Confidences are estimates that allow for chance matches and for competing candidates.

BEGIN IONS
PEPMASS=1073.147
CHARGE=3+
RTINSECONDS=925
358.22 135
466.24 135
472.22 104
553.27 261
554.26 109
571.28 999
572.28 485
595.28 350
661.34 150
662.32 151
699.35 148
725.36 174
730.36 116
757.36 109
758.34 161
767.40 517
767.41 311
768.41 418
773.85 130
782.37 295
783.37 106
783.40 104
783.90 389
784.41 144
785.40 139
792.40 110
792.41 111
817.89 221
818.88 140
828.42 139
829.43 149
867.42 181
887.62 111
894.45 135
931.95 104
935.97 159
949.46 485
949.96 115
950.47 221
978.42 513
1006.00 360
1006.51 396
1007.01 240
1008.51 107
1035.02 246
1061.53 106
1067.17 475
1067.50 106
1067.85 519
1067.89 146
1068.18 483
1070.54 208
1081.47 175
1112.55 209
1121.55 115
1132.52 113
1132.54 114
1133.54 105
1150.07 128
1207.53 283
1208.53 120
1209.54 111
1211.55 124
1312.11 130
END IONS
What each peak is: none made
Proposed peptides: no confident match

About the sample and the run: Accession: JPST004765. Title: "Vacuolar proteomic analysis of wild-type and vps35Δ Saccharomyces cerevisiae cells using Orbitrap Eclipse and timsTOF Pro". The sample under study is from Saccharomyces cerevisiae. Label-free proteomics of vacuoles isolated from wild-type and vps35Δ (retromer-deficient) Saccharomyces cerevisiae BY4741 cells harvested at stationary phase. The aim is to identify retromer cargoes that accumulate on vacuoles when retromer fails and that promote vacuolar membrane curvature linked to lipid droplet degradation. Sample details: strain: BY4741; material: isolated vacuoles; genotype: vps35 deletion; time: stationary phase. Proteolysis: trypsin. The fragment scans are low resolution (about ±0.5 m/z).